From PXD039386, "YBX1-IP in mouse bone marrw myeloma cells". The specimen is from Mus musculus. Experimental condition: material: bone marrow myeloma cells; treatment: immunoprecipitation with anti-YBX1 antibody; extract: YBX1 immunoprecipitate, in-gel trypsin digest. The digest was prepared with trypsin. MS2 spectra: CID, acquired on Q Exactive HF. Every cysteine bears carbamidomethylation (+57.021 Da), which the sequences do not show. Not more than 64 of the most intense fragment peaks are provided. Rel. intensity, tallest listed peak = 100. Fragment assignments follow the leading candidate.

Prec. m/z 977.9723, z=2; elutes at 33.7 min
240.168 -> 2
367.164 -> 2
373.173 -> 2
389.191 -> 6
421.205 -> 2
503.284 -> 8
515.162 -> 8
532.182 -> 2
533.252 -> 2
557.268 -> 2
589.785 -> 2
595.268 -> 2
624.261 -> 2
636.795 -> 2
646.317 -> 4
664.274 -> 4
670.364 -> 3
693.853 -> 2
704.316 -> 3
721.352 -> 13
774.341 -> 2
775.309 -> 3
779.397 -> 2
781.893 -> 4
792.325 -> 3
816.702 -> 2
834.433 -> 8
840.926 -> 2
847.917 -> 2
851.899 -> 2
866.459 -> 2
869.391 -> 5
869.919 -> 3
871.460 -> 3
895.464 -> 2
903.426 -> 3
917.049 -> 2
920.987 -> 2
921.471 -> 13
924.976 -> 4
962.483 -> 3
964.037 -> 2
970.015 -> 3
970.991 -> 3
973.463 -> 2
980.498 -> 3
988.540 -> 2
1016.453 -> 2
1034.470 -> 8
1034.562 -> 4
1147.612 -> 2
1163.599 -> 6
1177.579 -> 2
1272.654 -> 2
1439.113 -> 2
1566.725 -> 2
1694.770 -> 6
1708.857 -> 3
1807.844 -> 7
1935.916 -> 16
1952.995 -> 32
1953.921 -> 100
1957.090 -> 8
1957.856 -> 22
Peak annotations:
y4 503.284
y5 +W(diox) 721.352
y6 +L 834.433
y7 +S 921.471
y8 +L 1034.562
y9 +E 1163.599
y12 +DCQ 1566.725
y13 +Q 1694.770
y14 +L 1807.844
b5 664.274
b6 +Q 792.325
b8 +EL 1034.470
y3-NH3 373.173
y5-NH3 704.316
b6-NH3 775.309
b8-H2O 1016.453
int(QDCQ) 532.182
Ranking:
* FLQDCQELSLW(diox)INEK (confidence 90%)
Modifications: dioxidation on W11
Chemical formula: C86H131N21O29S
Theoretical neutral mass: 1953.9142 Da
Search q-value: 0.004
Source protein: Spectrin beta chain, non-erythrocytic 1 (Sptbn1, Q62261)
Residues: 1280-1294
Taxon: Mus musculus
Precursor neutral mass: 1953.930 Da
Stretches of unproven order: D4-C5, I12-K15